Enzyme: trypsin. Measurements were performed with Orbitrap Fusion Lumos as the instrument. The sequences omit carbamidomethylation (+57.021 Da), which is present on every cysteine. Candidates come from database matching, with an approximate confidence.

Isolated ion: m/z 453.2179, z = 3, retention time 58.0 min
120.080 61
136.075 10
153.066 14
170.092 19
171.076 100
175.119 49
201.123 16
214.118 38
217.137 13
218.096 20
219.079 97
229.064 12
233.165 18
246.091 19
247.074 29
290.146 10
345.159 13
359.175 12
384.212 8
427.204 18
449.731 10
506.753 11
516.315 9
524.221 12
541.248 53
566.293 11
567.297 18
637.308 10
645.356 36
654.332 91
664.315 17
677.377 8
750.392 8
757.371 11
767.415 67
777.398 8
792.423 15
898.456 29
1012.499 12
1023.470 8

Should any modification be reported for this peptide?
No modifications to list.

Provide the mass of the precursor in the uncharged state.
1356.632 Da, which is the difference m/z − 1.00728 multiplied by 3.

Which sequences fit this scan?
DMVNMLLNHDR - high

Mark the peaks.
a2	219.079
y5	654.332
y6	767.415
y4	541.248
y1	175.119
VN internal	214.118
y7	898.456
b2	247.074
NM-CO internal	218.096
NM internal	246.091
y3	427.204
MVN internal	345.159
NML internal	359.175
y4-NH3	524.221
y8	1012.499
b2-H2O	229.064
y8 2+	506.753
y7 2+	449.731
y5-NH3	637.308
y2	290.146
y6-NH3	750.392
y6 2+	384.212

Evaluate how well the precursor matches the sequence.
Error in ppm: +3.0 (calculated m/z 453.2166).

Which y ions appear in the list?
y1, y2, y3, y4, y5, y6, y7 and y8.

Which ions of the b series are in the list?
b2.

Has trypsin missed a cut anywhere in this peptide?
Missed sites: 0.